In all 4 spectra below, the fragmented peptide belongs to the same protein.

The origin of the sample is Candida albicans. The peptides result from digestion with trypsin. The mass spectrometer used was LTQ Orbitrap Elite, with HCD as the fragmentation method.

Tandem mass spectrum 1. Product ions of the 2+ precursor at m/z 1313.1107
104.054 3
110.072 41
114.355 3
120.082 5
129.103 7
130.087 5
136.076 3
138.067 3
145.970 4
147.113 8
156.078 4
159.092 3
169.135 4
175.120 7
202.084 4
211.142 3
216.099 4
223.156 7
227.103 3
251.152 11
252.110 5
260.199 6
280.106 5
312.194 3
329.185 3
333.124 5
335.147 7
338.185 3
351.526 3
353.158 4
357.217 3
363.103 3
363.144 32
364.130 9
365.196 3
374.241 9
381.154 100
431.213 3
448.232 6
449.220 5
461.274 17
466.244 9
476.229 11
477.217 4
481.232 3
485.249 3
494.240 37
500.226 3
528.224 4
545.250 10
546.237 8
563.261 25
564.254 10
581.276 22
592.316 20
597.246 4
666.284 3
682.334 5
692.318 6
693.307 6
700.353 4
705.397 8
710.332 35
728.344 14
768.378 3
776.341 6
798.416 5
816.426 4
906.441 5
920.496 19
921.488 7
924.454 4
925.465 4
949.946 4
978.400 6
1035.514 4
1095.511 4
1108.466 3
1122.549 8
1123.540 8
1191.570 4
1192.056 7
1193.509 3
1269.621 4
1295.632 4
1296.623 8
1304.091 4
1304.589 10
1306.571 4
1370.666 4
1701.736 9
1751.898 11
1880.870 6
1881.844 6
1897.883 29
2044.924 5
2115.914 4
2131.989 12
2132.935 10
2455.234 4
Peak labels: 147.11 [y1 +K], 260.20 [y2 +L], 374.24 [y3 +N], 461.27 [y4 +S], 592.32 [y5 +M], 705.40 [y6 +I], 920.50 [y8 +SQ], 1035.51 [y9 +D], 1122.55 [y10 +S], 1269.62 [y11 +F], 1370.67 [y12 +T], 1701.74 [y15 +GNC[Carbamidomethyl]], 1897.88 [y17 +PV], 2044.92 [y18 +F], 2131.99 [y19 +S], 1191.57 [y21++ +HI], 381.15 [b3 +ENH], 494.24 [b4 +I], 581.28 [b5 +S], 728.34 [b6 +F], 924.45 [b8 +PV], 1095.51 [b10 +GN], 129.10 [y1-H2O], 130.09 [y1-NH3], 357.22 [y3-NH3], 816.43 [y7-NH3], 1880.87 [y17-NH3], 363.14 [b3-H2O], 364.13 [b3-NH3], 476.23 [b4-H2O], 477.22 [b4-NH3], 563.26 [b5-H2O], 710.33 [b6-H2O], 906.44 [b8-H2O], 216.10 [a2], 353.16 [a3], 466.24 [a4], 1304.09 [precursor-H2O++], 1304.59 [precursor-NH3++], 202.08 [int. SN], 223.16 [int. HI-CO], 251.15 [int. HI], 252.11 [int. NH], 329.19 [int. SQI], 333.12 [int. MSN], 338.19 [int. HIS], 365.20 [int. NHI], 528.22 [int. PVGNC[Carbamidomethyl]], 104.05 [Imm-M], 110.07 [Imm-H], 120.08 [Imm-F], 925.47 [b8 isotope]
Leading candidate: ENHISFPVGNC[Carbamidomethyl]TFSDSQIMSNLK - 0.99

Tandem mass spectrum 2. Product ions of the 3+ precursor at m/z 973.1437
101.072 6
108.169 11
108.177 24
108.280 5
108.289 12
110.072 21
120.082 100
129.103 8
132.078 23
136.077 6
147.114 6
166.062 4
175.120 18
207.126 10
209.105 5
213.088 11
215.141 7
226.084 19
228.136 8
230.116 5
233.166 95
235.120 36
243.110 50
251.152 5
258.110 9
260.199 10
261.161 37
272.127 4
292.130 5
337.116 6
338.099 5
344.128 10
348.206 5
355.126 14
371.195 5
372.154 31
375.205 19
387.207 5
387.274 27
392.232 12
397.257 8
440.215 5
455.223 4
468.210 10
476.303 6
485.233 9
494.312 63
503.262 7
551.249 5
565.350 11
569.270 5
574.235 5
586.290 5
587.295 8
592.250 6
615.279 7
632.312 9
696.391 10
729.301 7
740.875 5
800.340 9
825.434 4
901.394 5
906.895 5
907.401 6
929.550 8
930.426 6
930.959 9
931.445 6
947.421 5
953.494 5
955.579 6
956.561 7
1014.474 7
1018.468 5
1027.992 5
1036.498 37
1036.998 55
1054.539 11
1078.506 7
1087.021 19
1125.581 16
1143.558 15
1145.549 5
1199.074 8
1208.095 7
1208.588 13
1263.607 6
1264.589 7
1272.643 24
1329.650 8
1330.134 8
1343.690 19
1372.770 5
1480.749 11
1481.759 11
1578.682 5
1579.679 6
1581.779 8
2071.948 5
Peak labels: 147.11 [y1 +K], 260.20 [y2 +L], 397.26 [y3 +H], 494.31 [y4 +P], 565.35 [y5 +A], 696.39 [y6 +M], 825.43 [y7 +E], 953.49 [y8 +Q], 1054.54 [y9 +T], 1125.58 [y10 +A], 1272.64 [y11 +F], 1343.69 [y12 +A], 1480.75 [y13 +H], 740.88 [y13++], 1581.78 [y14 +T], 1036.50 [y18++], 1087.02 [y19++ +T], 1143.56 [y20++ +L], 1208.10 [y21++ +E], 261.16 [b2 +FI], 375.21 [b3 +N], 503.26 [b4 +Q], 632.31 [b5 +E], 129.10 [y1-H2O], 476.30 [y4-H2O], 1027.99 [y18-NH3++], 1078.51 [y19-NH3++], 1199.07 [y21-H2O++], 1263.61 [y22-NH3++], 615.28 [b5-NH3], 233.17 [a2], 207.13 [int. PH-CO], 209.11 [int. HA], 213.09 [int. PD], 215.14 [int. LT], 228.14 [int. IN], 230.12 [int. TQ], 235.12 [int. PH], 243.11 [int. NQ], 251.15 [int. HL], 258.11 [int. QE], 344.13 [int. PDM], 348.21 [int. PHL], 371.20 [int. QEL], 372.15 [int. NQE], 592.25 [int. PDMFT], 101.07 [Imm-Q], 110.07 [Imm-H], 120.08 [Imm-F], 1037.00 [y18++ isotope], 1208.59 [y21++ isotope], 1481.76 [y13 isotope]
Leading candidate: FINQELTPDMFTHAFATQEMAPHLK - 0.99

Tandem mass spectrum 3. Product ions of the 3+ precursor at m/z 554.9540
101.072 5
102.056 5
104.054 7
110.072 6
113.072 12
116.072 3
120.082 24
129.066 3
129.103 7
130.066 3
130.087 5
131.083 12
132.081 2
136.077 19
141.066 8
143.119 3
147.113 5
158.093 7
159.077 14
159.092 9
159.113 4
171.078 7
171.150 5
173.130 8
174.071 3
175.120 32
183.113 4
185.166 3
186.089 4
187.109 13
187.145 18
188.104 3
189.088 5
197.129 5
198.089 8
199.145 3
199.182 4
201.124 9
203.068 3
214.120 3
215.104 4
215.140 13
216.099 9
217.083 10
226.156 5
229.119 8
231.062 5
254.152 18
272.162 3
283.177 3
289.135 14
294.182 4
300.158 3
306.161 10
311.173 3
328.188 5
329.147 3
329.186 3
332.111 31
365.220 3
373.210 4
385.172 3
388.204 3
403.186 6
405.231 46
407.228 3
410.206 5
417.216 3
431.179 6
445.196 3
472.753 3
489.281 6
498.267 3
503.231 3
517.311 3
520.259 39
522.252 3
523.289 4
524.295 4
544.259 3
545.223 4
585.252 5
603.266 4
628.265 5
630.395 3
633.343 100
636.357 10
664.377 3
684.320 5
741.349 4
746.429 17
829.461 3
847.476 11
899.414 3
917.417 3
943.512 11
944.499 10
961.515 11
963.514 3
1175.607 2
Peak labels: 175.12 [y1 +R], 306.16 [y2 +M], 405.23 [y3 +V], 520.26 [y4 +D], 633.34 [y5 +L], 746.43 [y6 +I], 847.48 [y7 +T], 961.52 [y8 +N], 1175.61 [y10 +DV], 159.08 [b2 +GT], 272.16 [b3 +I], 373.21 [b4 +T], 603.27 [b6 +DD], 158.09 [y1-NH3], 289.14 [y2-NH3], 388.20 [y3-NH3], 503.23 [y4-NH3], 829.46 [y7-H2O], 943.51 [y8-H2O], 944.50 [y8-NH3], 472.75 [y8-NH3++], 141.07 [b2-H2O], 254.15 [b3-H2O], 585.25 [b6-H2O], 684.32 [b7-H2O], 899.41 [b9-H2O], 131.08 [a2], 187.11 [int. DV-CO], 187.15 [int. TI-CO], 188.10 [int. NT-CO], 189.09 [int. TD-CO], 197.13 [int. TI-H2O], 198.09 [int. NT-H2O], 201.12 [int. LD-CO], 203.07 [int. DD-CO], 214.12 [int. VN], 215.10 [int. DV], 215.14 [int. TI], 216.10 [int. NT], 217.08 [int. TD], 229.12 [int. LD], 231.06 [int. DD], 311.17 [int. NTI-H2O], 328.19 [int. LDV], 329.15 [int. DVN], 329.19 [int. NTI], 332.11 [int. TDD], 431.18 [int. TDDV], 445.20 [int. ITDD], 104.05 [Imm-M]
Leading candidate: GTITDDVNTILDVMR - 0.99

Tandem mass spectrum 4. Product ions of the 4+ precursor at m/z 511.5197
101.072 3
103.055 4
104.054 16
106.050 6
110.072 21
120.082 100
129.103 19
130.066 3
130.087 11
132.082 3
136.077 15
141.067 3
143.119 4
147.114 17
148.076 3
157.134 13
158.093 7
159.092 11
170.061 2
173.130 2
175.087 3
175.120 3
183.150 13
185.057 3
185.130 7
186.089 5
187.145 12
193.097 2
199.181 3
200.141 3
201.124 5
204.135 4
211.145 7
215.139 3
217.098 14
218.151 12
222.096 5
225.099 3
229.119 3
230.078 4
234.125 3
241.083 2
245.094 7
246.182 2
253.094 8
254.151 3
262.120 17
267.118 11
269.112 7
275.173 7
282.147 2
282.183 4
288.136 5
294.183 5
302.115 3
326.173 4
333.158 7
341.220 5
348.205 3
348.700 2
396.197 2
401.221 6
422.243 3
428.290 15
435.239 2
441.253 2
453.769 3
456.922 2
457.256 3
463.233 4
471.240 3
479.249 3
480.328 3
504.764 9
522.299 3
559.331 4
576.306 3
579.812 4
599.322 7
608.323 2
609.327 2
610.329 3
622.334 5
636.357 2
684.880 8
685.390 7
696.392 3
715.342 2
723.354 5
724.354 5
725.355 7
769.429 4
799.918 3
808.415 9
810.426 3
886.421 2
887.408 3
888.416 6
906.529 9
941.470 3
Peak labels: 147.11 [y1 +K], 218.15 [y2 +A], 428.29 [y4 +PI], 559.33 [y5 +M], 696.39 [y6 +H], 348.70 [y6++], 906.53 [y8 +PL], 453.77 [y8++], 522.30 [y9++ +H], 579.81 [y10++ +D], 636.36 [y11++ +I], 684.88 [y12++ +P], 456.92 [y12+++], 262.12 [b2 +FN], 333.16 [b3 +A], 129.10 [y1-H2O], 130.09 [y1-NH3], 200.14 [y2-H2O], 201.12 [y2-NH3], 245.09 [b2-NH3], 234.13 [a2], 157.13 [int. AL-CO], 158.09 [int. NA-CO], 183.15 [int. PI-CO], 185.13 [int. AL], 186.09 [int. NA], 211.15 [int. PI], 225.10 [int. DH-CO], 229.12 [int. LD], 230.08 [int. DN], 253.09 [int. DH], 282.18 [int. PIA], 326.17 [int. PID], 348.21 [int. HPL], 463.23 [int. PIDH], 479.25 [int. PLHM], 104.05 [Imm-M], 110.07 [Imm-H], 120.08 [Imm-F], 457.26 [y12+++ isotope]
Leading candidate: FNALDNPIDHPLHMPIAK - 0.99

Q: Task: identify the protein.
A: Mitochondrial 54S ribosomal protein MRPL1 (CAALFM_C500030WA, A0A1D8PMT8).

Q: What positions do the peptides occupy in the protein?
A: FNALDNPIDHPLHMPIAK (48-65), FINQELTPDMFTHAFATQEMAPHLK (145-169), GTITDDVNTILDVMR (187-201), ENHISFPVGNCTFSDSQIMSNLK (209-231).

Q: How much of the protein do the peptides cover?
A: 81/269 residues (30%).